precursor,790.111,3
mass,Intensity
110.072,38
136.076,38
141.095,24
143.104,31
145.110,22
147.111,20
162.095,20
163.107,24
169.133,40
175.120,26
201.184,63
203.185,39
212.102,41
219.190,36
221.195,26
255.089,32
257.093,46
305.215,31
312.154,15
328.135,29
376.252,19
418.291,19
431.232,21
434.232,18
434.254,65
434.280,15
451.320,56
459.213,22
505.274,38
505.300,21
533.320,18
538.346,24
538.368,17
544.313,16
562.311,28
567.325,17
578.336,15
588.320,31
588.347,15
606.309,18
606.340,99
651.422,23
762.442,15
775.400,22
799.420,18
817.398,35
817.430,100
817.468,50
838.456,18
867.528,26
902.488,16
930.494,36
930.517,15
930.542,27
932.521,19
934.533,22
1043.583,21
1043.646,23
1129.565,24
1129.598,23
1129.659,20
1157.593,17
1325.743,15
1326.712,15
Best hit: (+304.21)-EATPNLLPVN(+0.98)FSELSK(+304.21)
Assignment confidence: 90%
Monoisotopic mass: 2367.3147 Da | Backbone bonds with an ion: 10 of 15 | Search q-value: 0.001 | Precursor neutral mass: 2367.311 Da
Fragment ions:
- 817.430: b5+
- 606.340: b3+
- 434.254: b1+
- 451.320: y1+
- 588.320: b3-H2O+
- 538.346: y2+
- 651.422: y3+
- 1129.598: y7+
- 1043.583: b7+
- 505.300: b2+
- 932.521: y14++
- 799.420: b5-H2O+
- 930.517: b6+
- 1325.743: y9+
- 312.154: int(PVN(+0.98))
- 578.336: a3+

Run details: Species: Arachis hypogaea. The sample: run type: fraction series; material: shell; extract: high-pH reversed-phase peptide fraction; itraq channels: mixed treatment conditions. Proteolysis: trypsin. Instrument used: TripleTOF 5600.